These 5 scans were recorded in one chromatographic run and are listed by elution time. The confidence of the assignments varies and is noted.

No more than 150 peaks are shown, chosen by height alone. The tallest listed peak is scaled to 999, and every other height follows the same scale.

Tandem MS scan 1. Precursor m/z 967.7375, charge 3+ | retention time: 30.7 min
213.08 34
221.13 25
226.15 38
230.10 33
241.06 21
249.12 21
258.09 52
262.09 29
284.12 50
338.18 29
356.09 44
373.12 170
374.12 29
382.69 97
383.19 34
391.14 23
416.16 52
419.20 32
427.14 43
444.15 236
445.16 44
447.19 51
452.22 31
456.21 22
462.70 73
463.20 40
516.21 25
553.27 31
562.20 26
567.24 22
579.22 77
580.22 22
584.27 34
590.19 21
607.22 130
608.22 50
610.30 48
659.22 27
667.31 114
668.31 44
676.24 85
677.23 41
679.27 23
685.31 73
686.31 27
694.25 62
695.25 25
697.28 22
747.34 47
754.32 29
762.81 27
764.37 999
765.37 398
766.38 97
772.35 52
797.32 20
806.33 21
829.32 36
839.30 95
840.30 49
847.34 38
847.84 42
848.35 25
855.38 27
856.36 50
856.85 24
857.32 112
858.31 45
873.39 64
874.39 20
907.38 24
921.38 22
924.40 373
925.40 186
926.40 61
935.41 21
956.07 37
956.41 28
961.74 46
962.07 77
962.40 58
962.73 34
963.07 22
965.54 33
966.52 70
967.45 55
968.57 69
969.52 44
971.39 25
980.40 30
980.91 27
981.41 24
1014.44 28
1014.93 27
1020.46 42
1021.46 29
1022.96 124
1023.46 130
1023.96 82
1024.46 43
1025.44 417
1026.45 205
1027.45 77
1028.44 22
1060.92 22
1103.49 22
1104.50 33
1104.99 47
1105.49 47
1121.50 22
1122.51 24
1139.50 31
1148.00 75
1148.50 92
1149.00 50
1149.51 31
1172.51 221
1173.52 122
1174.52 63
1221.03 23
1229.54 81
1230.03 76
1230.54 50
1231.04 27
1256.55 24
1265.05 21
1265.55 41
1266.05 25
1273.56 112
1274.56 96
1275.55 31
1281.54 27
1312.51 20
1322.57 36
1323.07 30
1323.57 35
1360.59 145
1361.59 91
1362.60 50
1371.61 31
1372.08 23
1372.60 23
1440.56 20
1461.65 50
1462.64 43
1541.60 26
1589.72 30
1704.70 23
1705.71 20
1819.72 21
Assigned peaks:
- 221.13: int(TF-28)
- 226.15: int(PK)
- 230.10: a2
- 249.12: int(TF)
- 258.09: b2
- 262.09: int(TC[Carbamidomethyl])
- 284.12: int(PDA)
- 338.18: y2
- 373.12: b3
- 374.12: b3 iso1
- 382.69: y7^2
- 383.19: y7^2 iso1
- 416.16: a4
- 444.15: b4
- 445.16: b4 iso1
- 447.19: int(PDAY)
- 452.22: y3
- 456.21: int(PKDD)
- 462.70: y8^2
- 463.20: y8^2 iso1
- 553.27: y4
- 579.22: a5
- 580.22: a5 iso1
- 607.22: b5
- 608.22: b5 iso1
- 610.30: y5
- 667.31: y6
- 676.24: b6-18
- 677.23: b6-18 iso1
- 685.31: int(PKDDQT)
- 686.31: int(PKDDQT) iso1
- 694.25: b6
- 695.25: b6 iso1
- 697.28: int(PDAYSY)
- 747.34: y7-17
- 762.81: b13-17^2
- 764.37: y7
- 765.37: y7 iso1
- 766.38: y7 iso2
- 829.32: a7
- 839.30: b7-18
- 840.30: b7-18 iso1
- 857.32: b7
- 858.31: b7 iso1
- 907.38: y8-17
- 924.40: y8
- 925.40: y8 iso1
- 926.40: y8 iso2
- 961.74: precursor-18^3
- 962.07: precursor-18^3 iso1
- 962.40: precursor-18^3 iso2
- 962.73: precursor-18^3 iso3
- 980.40: b17-18^2
- 980.91: b17-18^2 iso1
- 981.41: b17-18^2 iso2
- 1014.44: y18-17^2
- 1022.96: y18^2
- 1023.46: y18^2 iso1
- 1023.96: y18^2 iso2
- 1024.46: y18^2 iso3
- 1025.44: y9
- 1026.45: y9 iso1
- 1027.45: y9 iso2
- 1060.92: b18-17^2
- 1104.50: y19^2
- 1104.99: y19^2 iso1
- 1105.49: y19^2 iso2
- 1139.50: y20-17^2
- 1148.00: y20^2
- 1148.50: y20^2 iso1
- 1149.00: y20^2 iso2
- 1149.51: y20^2 iso3
- 1172.51: y10
- 1173.52: y10 iso1
- 1174.52: y10 iso2
- 1221.03: y21-17^2
- 1229.54: y21^2
- 1265.05: y22^2
- 1265.55: y22^2 iso1
- 1266.05: y22^2 iso2
- 1273.56: y11
- 1274.56: y11 iso1
- 1312.51: b11
- 1322.57: y23^2
- 1323.07: y23^2 iso1
- 1323.57: y23^2 iso2
- 1360.59: y12
- 1361.59: y12 iso1
- 1362.60: y12 iso2
- 1440.56: b12
- 1461.65: y13
- 1462.64: y13 iso1
Proposed sequence: C[Carbamidomethyl]PDAYSYPKDDQTSTFTC[Carbamidomethyl]PGGTNYR [0.99]
Molecular formula: C123H177N33O45S2

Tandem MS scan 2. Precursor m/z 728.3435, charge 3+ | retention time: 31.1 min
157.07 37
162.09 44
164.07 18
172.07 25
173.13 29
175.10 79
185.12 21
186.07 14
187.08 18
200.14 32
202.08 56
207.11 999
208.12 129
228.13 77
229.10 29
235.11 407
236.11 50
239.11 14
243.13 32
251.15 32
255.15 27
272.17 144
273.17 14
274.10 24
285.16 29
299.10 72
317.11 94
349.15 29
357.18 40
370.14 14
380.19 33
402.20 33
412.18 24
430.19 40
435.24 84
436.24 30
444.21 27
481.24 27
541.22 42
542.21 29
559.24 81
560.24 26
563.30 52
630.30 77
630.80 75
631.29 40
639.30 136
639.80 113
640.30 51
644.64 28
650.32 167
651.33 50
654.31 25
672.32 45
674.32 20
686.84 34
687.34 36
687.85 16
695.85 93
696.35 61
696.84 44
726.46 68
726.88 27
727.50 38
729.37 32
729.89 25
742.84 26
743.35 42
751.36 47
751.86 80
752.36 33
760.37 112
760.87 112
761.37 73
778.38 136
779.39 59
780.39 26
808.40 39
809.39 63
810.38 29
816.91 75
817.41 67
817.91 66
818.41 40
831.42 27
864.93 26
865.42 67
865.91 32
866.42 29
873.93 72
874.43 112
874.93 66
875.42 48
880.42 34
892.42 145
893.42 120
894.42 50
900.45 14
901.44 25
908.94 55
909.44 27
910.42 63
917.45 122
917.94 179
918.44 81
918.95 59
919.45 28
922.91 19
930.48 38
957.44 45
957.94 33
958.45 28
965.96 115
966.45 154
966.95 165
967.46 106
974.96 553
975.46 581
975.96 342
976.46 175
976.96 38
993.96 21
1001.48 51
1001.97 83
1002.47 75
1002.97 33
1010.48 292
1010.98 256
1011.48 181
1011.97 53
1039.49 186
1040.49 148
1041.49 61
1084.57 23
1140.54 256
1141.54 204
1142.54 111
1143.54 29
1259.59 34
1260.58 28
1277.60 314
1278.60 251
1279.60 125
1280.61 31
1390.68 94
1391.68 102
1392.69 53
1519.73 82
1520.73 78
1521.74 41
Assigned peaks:
- 202.08: int(NS)
- 207.11: a2
- 208.12: a2 iso1
- 235.11: b2
- 236.11: b2 iso1
- 239.11: int(HT)
- 251.15: int(IH)
- 255.15: y2-17
- 272.17: y2
- 273.17: y2 iso1
- 317.11: int(NSN[Deamidated])
- 349.15: b3
- 380.19: int(EIH)
- 430.19: int(NSN[Deamidated]I)
- 435.24: y3
- 436.24: y3 iso1
- 481.24: int(EIHT)
- 563.30: y4
- 630.30: y10-18^2
- 630.80: y10-18^2 iso1
- 631.29: y10-18^2 iso2
- 639.30: y10^2
- 639.80: y10^2 iso1
- 640.30: y10^2 iso2
- 650.32: y5
- 651.33: y5 iso1
- 686.84: y11-18^2
- 687.34: y11-18^2 iso1
- 687.85: y11-18^2 iso2
- 695.85: y11^2
- 696.35: y11^2 iso1
- 751.36: y12-18^2
- 751.86: y12-17^2
- 752.36: y12-17^2 iso1
- 760.37: y12^2
- 760.87: y12^2 iso1
- 761.37: y12^2 iso2
- 778.38: y6
- 779.39: y6 iso1
- 808.40: y13-17^2
- 816.91: y13^2
- 817.41: y13^2 iso1
- 865.42: y14-18^2
- 865.91: y14-18^2 iso1
- 866.42: y14-18^2 iso2
- 874.43: y14^2
- 874.93: y14^2 iso1
- 892.42: y7
- 893.42: y7 iso1
- 894.42: y7 iso2
- 908.94: y15-18^2
- 909.44: y15-18^2 iso1
- 917.94: y15^2
- 918.44: y15^2 iso1
- 918.95: y15^2 iso2
- 919.45: y15^2 iso3
- 965.96: y16-18^2
- 966.45: y16-17^2
- 966.95: y16-17^2 iso1
- 967.46: y16-17^2 iso2
- 974.96: y16^2
- 975.46: y16^2 iso1
- 975.96: y16^2 iso2
- 976.46: y16^2 iso3
- 1001.48: y17-18^2
- 1001.97: y17-17^2
- 1002.47: y17-17^2 iso1
- 1002.97: y17-17^2 iso2
- 1010.48: y17^2
- 1010.98: y17^2 iso1
- 1011.48: y17^2 iso2
- 1011.97: y17^2 iso3
- 1039.49: y8
- 1040.49: y8 iso1
- 1041.49: y8 iso2
- 1140.54: y9
- 1259.59: y10-18
- 1260.58: y10-18 iso1
- 1277.60: y10
- 1278.60: y10 iso1
- 1279.60: y10 iso2
- 1280.61: y10 iso3
- 1390.68: y11
- 1391.68: y11 iso1
- 1392.69: y11 iso2
- 1519.73: y12
- 1520.73: y12 iso1
- 1521.74: y12 iso2
Proposed sequence: YANSN[Deamidated]IEIHTFNQSQYPR [0.65]; else YAN[Deamidated]SNIEIHTFNQSQYPR [0.30]

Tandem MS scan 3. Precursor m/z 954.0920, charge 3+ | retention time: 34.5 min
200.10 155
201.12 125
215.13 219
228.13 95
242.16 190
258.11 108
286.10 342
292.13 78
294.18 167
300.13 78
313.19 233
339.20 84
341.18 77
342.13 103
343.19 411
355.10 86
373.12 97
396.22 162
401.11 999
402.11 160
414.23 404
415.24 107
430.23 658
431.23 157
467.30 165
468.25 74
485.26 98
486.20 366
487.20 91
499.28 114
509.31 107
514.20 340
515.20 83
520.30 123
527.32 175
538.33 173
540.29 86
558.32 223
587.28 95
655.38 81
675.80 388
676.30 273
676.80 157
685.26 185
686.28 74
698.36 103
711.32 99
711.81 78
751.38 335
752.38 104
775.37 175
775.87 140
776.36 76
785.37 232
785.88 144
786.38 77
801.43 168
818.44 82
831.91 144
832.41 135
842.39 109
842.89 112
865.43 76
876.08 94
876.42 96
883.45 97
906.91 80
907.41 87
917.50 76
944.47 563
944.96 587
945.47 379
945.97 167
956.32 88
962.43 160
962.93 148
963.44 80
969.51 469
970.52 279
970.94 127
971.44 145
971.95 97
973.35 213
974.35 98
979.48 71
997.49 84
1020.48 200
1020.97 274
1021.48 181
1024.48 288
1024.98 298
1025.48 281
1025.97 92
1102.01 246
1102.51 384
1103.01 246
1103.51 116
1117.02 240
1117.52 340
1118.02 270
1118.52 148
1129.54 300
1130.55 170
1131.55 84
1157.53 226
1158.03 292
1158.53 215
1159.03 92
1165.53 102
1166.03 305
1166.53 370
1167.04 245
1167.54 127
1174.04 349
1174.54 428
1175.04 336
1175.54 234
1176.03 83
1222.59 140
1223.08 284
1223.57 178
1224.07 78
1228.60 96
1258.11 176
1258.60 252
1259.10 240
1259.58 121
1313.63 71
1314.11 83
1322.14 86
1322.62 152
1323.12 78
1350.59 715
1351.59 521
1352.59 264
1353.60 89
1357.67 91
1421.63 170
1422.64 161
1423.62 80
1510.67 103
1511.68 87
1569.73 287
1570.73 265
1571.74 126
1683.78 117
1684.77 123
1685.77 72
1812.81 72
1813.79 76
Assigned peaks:
- 258.11: int(AAD)
- 294.18: y2
- 300.13: int(NGQ)
- 339.20: int(PGAL)
- 401.11: b4
- 402.11: b4 iso1
- 467.30: int(PGALK)
- 486.20: a5
- 487.20: a5 iso1
- 514.20: b5
- 515.20: b5 iso1
- 538.33: int(PGALKA)
- 675.80: y12^2
- 676.30: y12^2 iso1
- 676.80: y12^2 iso2
- 685.26: b7
- 711.32: y13^2
- 751.38: y6
- 752.38: y6 iso1
- 775.37: y14^2
- 775.87: y14^2 iso1
- 831.91: y15^2
- 832.41: y15^2 iso1
- 865.43: y7
- 944.47: y18^2
- 944.96: y18^2 iso1
- 945.47: y18^2 iso2
- 945.97: y18^2 iso3
- 956.32: b9-17
- 962.43: y8-17
- 963.44: y8-17 iso1
- 973.35: b9
- 974.35: b9 iso1
- 1024.48: y19^2
- 1024.98: y19^2 iso1
- 1025.48: y19^2 iso2
- 1117.02: y21^2
- 1117.52: y21^2 iso1
- 1118.02: y21^2 iso2
- 1118.52: y21^2 iso3
- 1165.53: y22-17^2
- 1174.04: y22^2
- 1174.54: y22^2 iso1
- 1175.04: y22^2 iso2
- 1175.54: y22^2 iso3
- 1350.59: y12
- 1351.59: y12 iso1
- 1352.59: y12 iso2
- 1353.60: y12 iso3
- 1421.63: y13
- 1422.64: y13 iso1
- 1510.67: b15
- 1511.68: b15 iso1
Proposed sequence: C[Pyro-carbamidomethyl]AADINGQC[Carbamidomethyl]PGALKAPGGC[Carbamidomethyl]NNPC[Carbamidomethyl]TVFK [0.70]

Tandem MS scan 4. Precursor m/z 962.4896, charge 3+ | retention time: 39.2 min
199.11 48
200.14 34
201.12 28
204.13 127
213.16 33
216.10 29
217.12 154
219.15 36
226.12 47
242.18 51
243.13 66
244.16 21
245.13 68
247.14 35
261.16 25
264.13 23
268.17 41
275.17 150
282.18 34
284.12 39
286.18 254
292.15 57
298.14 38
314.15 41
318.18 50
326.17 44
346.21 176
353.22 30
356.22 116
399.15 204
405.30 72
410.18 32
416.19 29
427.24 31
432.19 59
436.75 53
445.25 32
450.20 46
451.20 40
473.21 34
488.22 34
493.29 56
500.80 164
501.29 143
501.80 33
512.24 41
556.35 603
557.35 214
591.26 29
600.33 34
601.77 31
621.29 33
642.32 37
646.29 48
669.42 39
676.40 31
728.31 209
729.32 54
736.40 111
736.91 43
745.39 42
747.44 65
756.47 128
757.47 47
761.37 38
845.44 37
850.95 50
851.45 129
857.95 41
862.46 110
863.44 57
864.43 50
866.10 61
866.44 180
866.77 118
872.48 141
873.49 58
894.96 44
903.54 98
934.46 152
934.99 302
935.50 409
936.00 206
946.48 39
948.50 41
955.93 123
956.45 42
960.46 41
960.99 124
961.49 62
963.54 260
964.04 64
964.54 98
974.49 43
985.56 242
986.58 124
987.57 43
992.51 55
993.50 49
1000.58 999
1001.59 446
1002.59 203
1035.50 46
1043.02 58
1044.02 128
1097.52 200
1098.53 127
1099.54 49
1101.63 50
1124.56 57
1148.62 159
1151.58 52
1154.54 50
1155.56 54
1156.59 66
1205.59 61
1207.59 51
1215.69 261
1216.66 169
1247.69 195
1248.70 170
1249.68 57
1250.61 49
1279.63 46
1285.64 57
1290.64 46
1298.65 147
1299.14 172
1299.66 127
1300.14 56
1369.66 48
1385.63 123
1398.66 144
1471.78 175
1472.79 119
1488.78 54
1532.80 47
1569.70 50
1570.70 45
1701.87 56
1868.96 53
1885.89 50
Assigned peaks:
- 204.13: y2
- 216.10: int(TGG)
- 275.17: y3
- 282.18: int(PIA)
- 318.18: b3
- 346.21: y4
- 353.22: int(PIAA)
- 416.19: int(PFGN)
- 445.25: int(PFSL)
- 500.80: y10^2
- 501.29: y10^2 iso1
- 501.80: y10^2 iso2
- 556.35: y6
- 557.35: y6 iso1
- 621.29: b6
- 669.42: y7
- 756.47: y8
- 757.47: y8 iso1
- 857.95: y18-17^2
- 863.44: b8
- 866.44: y18^2
- 894.96: y19^2
- 903.54: y9
- 934.46: b9
- 1000.58: y10
- 1001.59: y10 iso1
- 1002.59: y10 iso2
- 1097.52: b10
- 1098.53: b10 iso1
- 1101.63: y11
- 1124.56: y23-17^2
- 1154.54: b11
- 1205.59: b24-17^2
- 1215.69: y13
- 1398.66: b13
- 1885.89: b19
Proposed sequence: LGFSTN[Deamidated]NKAYGPFGNTGGTPFSLPIAAGK [0.50]; else LGFSTNN[Deamidated]KAYGPFGNTGGTPFSLPIAAGK [0.45]

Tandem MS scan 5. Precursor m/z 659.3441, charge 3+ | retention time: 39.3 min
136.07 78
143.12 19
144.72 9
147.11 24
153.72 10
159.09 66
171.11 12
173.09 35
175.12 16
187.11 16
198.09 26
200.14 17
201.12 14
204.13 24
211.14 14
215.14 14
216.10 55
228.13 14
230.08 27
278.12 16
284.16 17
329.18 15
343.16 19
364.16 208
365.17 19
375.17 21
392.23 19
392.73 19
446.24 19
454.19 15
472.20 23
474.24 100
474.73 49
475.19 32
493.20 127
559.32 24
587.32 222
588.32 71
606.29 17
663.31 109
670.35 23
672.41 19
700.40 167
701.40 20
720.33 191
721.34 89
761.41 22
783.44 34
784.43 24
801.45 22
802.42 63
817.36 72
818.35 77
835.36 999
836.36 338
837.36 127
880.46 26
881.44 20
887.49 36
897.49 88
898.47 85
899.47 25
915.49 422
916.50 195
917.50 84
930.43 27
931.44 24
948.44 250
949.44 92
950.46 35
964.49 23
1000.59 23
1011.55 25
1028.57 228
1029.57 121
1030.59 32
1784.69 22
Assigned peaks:
- 136.07: imm Y
- 143.12: int(GL-28)
- 147.11: y1
- 171.11: int(GL)
- 187.11: y2-17
- 198.09: int(TN-18)
- 200.14: int(NI-28)
- 204.13: y2
- 211.14: b2
- 215.14: int(IT)
- 216.10: int(TN)
- 228.13: int(NI)
- 230.08: int(N[Deamidated]GG)
- 329.18: int(ITN)
- 343.16: int(IN[Deamidated]GG)
- 364.16: y3
- 365.17: y3 iso1
- 375.17: int(PGYG)
- 474.24: int(PGYGV)
- 474.73: y9^2
- 475.19: y4-18
- 493.20: y4
- 559.32: a6
- 587.32: b6
- 588.32: b6 iso1
- 606.29: y5
- 663.31: y6
- 672.41: a7
- 700.40: b7
- 701.40: b7 iso1
- 720.33: y7
- 721.34: y7 iso1
- 783.44: b8-18
- 801.45: b8
- 817.36: y8-18
- 835.36: y8
- 836.36: y8 iso1
- 887.49: a9
- 897.49: b9-18
- 898.47: b9-17
- 899.47: b9-17 iso1
- 915.49: b9
- 916.50: b9 iso1
- 917.50: b9 iso2
- 930.43: y9-18
- 931.44: y9-18 iso1
- 948.44: y9
- 949.44: y9 iso1
- 1011.55: b10-17
- 1028.57: b10
- 1029.57: b10 iso1
Proposed sequence: LPGYGVITNIIN[Deamidated]GGLEC[Carbamidomethyl]GK [0.90]
Molecular formula: C87H142N22O28S

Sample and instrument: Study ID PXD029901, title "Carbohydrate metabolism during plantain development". The origin of the sample is Musa AAB Group. Sample conditions: material: fruit pulp; extract: phenol extraction, ammonium acetate precipitation, tryptic digest. Proteins were subjected to digestion with trypsin. Acquired on Q Exactive.